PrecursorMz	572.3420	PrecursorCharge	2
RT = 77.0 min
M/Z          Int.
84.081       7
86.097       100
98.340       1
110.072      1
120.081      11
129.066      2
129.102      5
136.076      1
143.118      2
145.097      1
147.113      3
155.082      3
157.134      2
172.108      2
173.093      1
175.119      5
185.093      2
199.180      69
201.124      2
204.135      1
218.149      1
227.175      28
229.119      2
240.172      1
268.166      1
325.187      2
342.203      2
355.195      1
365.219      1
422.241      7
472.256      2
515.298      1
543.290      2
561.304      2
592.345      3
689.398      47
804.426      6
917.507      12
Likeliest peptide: LIIDPGIGFAK
Certainty: leaning
Other possibilities: IILDPGIGFAK (doubtful)
The sequence fits with Ile and with Leu.
Ions assigned for the leading candidate: immonium K-17 at 84.08; immonium L/I at 86.10; immonium F at 120.08; y1-18 at 129.10; y1 at 147.11; int. PG at 155.08; a2 at 199.18; y2-17 at 201.12; y2 at 218.15; b2 at 227.18; int. ID at 229.12; y5^2 at 268.17; int. PGIG at 325.19; int. IID at 342.20; y3 at 365.22; y4 at 422.24; int. PGIGF at 472.26; int. PGIGFA at 543.29; y6 at 592.35; y7 at 689.40; y8 at 804.43; y9 at 917.51

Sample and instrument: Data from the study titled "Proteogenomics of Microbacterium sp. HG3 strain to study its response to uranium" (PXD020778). The sample derives from Microbacterium sp. Conditions of this sample: strain: HG3. Peptides were produced with trypsin as the protease. The measurements were made on Q Exactive HF.